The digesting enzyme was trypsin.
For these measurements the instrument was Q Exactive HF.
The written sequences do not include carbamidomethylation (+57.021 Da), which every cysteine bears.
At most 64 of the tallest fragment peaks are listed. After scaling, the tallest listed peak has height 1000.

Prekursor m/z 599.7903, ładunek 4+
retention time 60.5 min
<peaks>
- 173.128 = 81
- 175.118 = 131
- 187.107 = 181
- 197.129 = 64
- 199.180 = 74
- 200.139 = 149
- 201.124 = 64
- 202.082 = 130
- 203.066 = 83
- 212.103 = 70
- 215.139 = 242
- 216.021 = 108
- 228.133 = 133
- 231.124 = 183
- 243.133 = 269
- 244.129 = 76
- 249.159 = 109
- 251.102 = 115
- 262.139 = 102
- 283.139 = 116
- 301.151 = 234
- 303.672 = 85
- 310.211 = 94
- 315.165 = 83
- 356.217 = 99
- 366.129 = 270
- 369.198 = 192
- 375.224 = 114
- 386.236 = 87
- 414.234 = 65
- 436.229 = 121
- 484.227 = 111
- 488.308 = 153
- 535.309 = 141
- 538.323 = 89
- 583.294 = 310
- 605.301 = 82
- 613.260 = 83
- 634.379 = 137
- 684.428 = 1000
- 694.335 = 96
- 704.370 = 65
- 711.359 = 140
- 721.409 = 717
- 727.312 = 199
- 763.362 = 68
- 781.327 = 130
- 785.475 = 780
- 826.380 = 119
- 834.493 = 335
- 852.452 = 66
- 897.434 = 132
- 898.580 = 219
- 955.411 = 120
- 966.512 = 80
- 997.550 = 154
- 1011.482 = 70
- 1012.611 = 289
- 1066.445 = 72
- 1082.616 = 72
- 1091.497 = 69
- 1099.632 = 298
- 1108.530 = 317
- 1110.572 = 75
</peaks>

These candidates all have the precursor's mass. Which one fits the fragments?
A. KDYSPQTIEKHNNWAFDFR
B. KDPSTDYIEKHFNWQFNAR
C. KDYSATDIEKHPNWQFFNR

The answer is KDYSATDIEKHPNWQFFNR, option C. Compare the matched b and y ions: 2 for A, 2 for B and 10 for C.

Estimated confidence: secure
Peak annotations:
y1: 175.12
y3: 436.23
y4: 583.29
y5: 711.36
y6: 897.43
y7: 1011.48
y8: 1108.53
b2: 244.13
b5(2+): 283.14
b7: 781.33
y5-NH3: 694.34
y8-NH3: 1091.50